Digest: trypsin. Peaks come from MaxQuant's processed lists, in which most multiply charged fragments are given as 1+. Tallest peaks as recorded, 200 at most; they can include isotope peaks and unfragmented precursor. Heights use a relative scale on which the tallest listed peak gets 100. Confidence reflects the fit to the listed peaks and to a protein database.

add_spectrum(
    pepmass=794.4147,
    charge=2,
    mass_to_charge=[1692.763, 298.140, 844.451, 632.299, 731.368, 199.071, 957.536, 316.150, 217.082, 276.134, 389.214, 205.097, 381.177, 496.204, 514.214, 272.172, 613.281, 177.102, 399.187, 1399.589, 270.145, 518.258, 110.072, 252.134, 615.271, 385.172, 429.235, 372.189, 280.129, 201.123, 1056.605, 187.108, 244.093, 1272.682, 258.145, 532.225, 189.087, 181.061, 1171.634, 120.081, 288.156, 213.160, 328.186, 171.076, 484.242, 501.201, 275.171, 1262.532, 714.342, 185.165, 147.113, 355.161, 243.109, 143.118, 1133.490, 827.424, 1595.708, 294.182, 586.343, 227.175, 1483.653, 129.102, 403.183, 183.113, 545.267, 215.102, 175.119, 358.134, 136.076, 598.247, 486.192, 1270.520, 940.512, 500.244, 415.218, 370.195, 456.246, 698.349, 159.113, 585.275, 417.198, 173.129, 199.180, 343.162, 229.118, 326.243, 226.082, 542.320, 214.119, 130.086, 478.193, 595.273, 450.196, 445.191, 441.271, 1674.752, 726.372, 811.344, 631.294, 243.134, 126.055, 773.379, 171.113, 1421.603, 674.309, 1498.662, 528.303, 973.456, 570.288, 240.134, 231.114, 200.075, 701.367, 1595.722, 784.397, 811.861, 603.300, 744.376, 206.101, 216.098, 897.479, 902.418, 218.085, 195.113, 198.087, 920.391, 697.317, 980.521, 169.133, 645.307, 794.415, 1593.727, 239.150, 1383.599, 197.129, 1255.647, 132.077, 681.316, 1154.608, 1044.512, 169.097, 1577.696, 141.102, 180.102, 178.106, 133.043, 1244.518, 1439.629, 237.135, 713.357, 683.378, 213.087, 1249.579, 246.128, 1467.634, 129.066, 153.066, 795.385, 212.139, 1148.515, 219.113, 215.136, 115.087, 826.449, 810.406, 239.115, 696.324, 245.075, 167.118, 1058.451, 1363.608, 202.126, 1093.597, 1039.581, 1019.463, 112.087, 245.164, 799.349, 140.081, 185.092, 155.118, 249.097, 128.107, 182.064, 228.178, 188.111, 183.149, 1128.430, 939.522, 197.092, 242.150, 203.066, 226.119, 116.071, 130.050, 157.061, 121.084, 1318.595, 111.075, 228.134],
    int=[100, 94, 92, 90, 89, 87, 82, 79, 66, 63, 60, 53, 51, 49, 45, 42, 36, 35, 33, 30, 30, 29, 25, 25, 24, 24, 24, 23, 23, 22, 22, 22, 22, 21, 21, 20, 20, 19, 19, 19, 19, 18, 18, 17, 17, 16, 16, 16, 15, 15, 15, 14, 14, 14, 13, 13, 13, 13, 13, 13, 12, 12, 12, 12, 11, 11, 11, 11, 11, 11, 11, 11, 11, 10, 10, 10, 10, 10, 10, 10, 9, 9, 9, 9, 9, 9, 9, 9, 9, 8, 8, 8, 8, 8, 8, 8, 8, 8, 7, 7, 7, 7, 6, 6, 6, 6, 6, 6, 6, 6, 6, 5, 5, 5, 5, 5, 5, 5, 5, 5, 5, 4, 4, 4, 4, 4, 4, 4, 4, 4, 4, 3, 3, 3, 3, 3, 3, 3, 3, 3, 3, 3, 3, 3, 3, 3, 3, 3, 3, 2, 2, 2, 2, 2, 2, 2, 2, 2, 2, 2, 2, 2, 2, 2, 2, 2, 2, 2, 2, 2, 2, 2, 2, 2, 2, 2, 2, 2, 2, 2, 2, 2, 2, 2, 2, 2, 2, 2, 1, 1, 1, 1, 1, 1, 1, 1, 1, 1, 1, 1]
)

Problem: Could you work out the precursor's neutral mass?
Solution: 1586.815 Da, found by subtracting 1.00728 from the m/z and multiplying the difference by 2.

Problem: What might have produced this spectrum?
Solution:
#1 ESVTDVIIVNENQK 99%

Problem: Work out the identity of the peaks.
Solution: 129.10 y1-H2O, 130.09 y1-NH3, 147.11 y1, 159.11 int(SV-CO), 169.10 int(SV-H2O), 173.13 int(VT-CO), 183.11 int(VT-H2O), 185.17 int(VI-CO), 187.11 int(SV), 188.11 int(SV) isotope, 189.09 a2, 199.07 b2-H2O, 199.18 int(II-CO), 200.08 b2-H2O isotope, 201.12 int(VT), 202.13 int(VT) isotope, 213.16 int(VI), 214.12 int(VN), 215.10 int(DV), 216.10 int(NE-CO), 217.08 b2, 218.09 b2 isotope, 226.08 int(NE-H2O), 227.18 int(II), 228.18 int(II) isotope, 243.11 int(NQ), 244.09 int(NE), 258.15 y2-NH3, 275.17 y2, 288.16 a3, 298.14 b3-H2O, 316.15 b3, 326.24 int(VII), 328.19 int(DVI), 343.16 int(VNE), 358.13 int(NEN), 372.19 y3-NH3, 389.21 y3, 399.19 b4-H2O, 403.18 int(SVTD), 415.22 int(VTDV), 417.20 b4, 429.24 int(TDVI), 441.27 int(DVII), 456.25 int(IVNE), 486.19 int(NENQ), 500.24 y4-H2O, 514.21 b5-H2O, 518.26 y4, 532.23 b5, 603.30 a6, 613.28 b6-H2O, 615.27 y5-NH3, 631.29 b6, 632.30 y5, 713.36 y6-H2O, 714.34 y6-NH3, 726.37 b7-H2O, 731.37 y6, 744.38 b7, 794.42 parent^2, 826.45 y7-H2O, 827.42 y7-NH3, 844.45 y7, 939.52 y8-H2O, 940.51 y8-NH3, 957.54 y8, 1039.58 y9-NH3, 1056.61 y9, 1154.61 y10-NH3, 1171.63 y10, 1255.65 y11-NH3, 1272.68 y11